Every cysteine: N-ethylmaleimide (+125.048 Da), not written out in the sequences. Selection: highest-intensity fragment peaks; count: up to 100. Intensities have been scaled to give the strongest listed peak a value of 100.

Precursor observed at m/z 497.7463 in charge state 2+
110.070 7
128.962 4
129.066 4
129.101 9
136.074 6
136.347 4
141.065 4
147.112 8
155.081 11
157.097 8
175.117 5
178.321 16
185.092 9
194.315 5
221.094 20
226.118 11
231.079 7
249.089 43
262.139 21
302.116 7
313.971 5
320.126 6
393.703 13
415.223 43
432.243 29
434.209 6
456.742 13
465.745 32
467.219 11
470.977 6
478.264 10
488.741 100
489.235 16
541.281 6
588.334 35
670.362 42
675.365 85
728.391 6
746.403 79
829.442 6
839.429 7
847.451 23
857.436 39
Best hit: M(+15.99)TASGVGLDK, 99%
Mods: oxidation on M1
Molecular formula: C40H71N11O16S
Theoretical neutral mass: 993.4801 Da
Precursor error: -2.1 ppm
Bond coverage: 7 of 9
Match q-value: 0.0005
Protein match: aspartate kinase (FGENESH: predicted gene_6.162, A0A0K3CCC1)
Neutral mass: 993.478 Da
Peak identities:
488.741 → prec-H2O++
675.365 → y(7)
746.403 → y(8)
249.089 → b(2)
588.334 → y(6)
465.745 → prec-CH4SO++
432.243 → y(4)
847.451 → y(9)
262.139 → y(2)
221.094 → a(2)
489.235 → prec-NH3++
185.092 → b(2)-CH4SO
129.101 → y(1)-H2O
147.112 → y(1)
157.097 → int. GV
231.079 → b(2)-H2O
302.116 → b(3)-H2O
728.391 → y(8)-H2O
829.442 → y(9)-H2O
320.126 → b(3)

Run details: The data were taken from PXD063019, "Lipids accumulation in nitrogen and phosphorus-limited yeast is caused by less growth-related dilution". Species listed for the study: Yarrowia lipolytica and Rhodotorula toruloides. Experimental condition: strain: IFO0880; material: cells; method: label-free data-dependent acquisition, Orbitrap Fusion Lumos. Protein digestion was performed with trypsin. Which fragmentation method? HCD.